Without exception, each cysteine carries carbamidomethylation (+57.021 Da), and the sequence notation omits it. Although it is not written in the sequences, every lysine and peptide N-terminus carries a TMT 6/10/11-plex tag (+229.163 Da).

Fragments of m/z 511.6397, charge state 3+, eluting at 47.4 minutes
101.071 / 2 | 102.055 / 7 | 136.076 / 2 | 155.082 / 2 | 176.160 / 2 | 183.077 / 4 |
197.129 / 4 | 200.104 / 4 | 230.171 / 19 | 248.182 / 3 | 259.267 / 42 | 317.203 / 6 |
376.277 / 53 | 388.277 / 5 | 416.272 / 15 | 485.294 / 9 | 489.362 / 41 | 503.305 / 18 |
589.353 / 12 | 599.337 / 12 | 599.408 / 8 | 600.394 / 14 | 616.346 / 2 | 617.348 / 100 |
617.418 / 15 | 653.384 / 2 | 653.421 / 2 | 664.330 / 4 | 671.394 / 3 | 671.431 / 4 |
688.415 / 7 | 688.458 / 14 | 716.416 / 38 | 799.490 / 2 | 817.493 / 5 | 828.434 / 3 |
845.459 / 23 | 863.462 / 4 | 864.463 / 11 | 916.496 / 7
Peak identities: {"376.28": "y1", "489.36": "y2", "617.42": "y3", "688.46": "y4", "817.49": "y5", "317.20": "b1", "416.27": "b2", "503.31": "b3", "617.35": "b4", "716.42": "b5", "845.46": "b6", "916.50": "b7", "599.41": "y3-H2O", "600.39": "y3-NH3", "671.43": "y4-NH3", "799.49": "y5-H2O", "485.29": "b3-H2O", "599.34": "b4-H2O", "828.43": "b6-NH3", "388.28": "a2", "589.35": "a4", "200.10": "int AQ", "101.07": "immonium Q", "102.06": "immonium E", "230.17": "cleaved tag"}
Proposed peptides:
  SVSNVEAQLK (near certain)
PTMs: only the fixed ones
Chemical formula: C61[13C]8H119N15[15N]2O21
Precursor error: -0.2 ppm
Explained intensity: 82%
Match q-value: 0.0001
Protein's organism: Bacillus subtilis
Measured neutral mass: 1531.897 Da

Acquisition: Source species: Bacillus subtilis PY79. Experimental condition: strain: PY79; material: mature spores; extract: high pH reversed-phase peptide fraction; fraction: 4. Protease used: trypsin. MS instrument: Orbitrap Fusion.